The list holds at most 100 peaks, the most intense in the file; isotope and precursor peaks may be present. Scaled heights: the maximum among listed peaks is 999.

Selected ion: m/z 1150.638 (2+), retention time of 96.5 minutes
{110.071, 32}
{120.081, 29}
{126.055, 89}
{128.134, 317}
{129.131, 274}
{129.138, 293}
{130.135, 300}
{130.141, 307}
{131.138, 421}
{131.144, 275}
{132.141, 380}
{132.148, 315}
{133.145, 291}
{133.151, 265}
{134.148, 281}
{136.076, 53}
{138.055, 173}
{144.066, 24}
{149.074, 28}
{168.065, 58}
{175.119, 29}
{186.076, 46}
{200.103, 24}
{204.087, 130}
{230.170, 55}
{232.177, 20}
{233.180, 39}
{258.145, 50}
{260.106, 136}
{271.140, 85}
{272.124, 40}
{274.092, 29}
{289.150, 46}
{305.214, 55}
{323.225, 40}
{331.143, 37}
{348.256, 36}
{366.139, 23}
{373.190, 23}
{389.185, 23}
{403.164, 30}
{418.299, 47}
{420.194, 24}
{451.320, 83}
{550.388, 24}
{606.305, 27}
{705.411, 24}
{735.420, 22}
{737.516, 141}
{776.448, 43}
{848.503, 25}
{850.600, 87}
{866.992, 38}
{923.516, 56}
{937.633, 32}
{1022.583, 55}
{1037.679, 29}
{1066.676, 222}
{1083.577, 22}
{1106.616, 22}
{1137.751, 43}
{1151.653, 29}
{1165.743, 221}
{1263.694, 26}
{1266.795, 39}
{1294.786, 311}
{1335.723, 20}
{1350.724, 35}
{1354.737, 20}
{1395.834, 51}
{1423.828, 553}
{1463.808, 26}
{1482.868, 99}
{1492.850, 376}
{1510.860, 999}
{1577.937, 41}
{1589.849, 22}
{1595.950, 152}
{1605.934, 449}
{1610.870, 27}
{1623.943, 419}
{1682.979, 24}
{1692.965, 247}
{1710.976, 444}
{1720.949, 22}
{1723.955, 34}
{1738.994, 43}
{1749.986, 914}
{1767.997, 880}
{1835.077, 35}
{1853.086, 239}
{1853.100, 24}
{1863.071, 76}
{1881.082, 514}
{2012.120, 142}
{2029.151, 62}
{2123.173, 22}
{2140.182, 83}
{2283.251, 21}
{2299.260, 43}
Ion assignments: 289.150 = y3 +QAA, 420.194 = y4 +M, 737.516 = b1 +[TMTpro]-K[TMTpro], 850.600 = b2 +L, 937.633 = b3 +S, 1066.676 = b4 +E, 1165.743 = b5 +V, 1294.786 = b6 +E, 1423.828 = b7 +E, 1510.860 = b8 +S, 1623.943 = b9 +I, 1710.976 = b10 +S, 1767.997 = b11 +G, 1881.082 = b12 +L, 2012.120 = b13 +M, 2140.182 = b14 +Q, 271.140 = y3-H2O, 272.124 = y3-NH3, 403.164 = y4-NH3, 1492.850 = b8-H2O, 1605.934 = b9-H2O, 1692.965 = b10-H2O, 1749.986 = b11-H2O, 1863.071 = b12-H2O, 1137.751 = a5, 1266.795 = a6, 1395.834 = a7, 1482.868 = a8, 1595.950 = a9, 1682.979 = a10, 1853.086 = a12, 200.103 = int QA, 258.145 = int ISG, 260.106 = int MQ, 331.143 = int MQA, 373.190 = int LMQ, 389.185 = int SGLM, 305.214 = tag ion, 128.134 = tag reporter, 129.131 = tag reporter, 129.138 = tag reporter, 130.135 = tag reporter, 130.141 = tag reporter, 131.138 = tag reporter, 131.144 = tag reporter, 132.141 = tag reporter, 132.148 = tag reporter, 133.145 = tag reporter, 133.151 = tag reporter, 134.148 = tag reporter
Matches:
1. [TMTpro]-K[TMTpro]LSEVEESISGLMQAA: 99%
Modified residues: a TMTpro tag on the N-terminus and a TMTpro tag on K1; Molecular formula: C87[13C]14H172N20[15N]4O33S; Theoretical neutral mass: 2299.2590 Da; Bonds covered: 14 of 15; Order taken from the database: none

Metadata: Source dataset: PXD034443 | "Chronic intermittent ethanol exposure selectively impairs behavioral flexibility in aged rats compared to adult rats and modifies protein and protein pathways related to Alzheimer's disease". This one is from Rattus norvegicus. enzyme=trypsin. MS used: Q Exactive HF.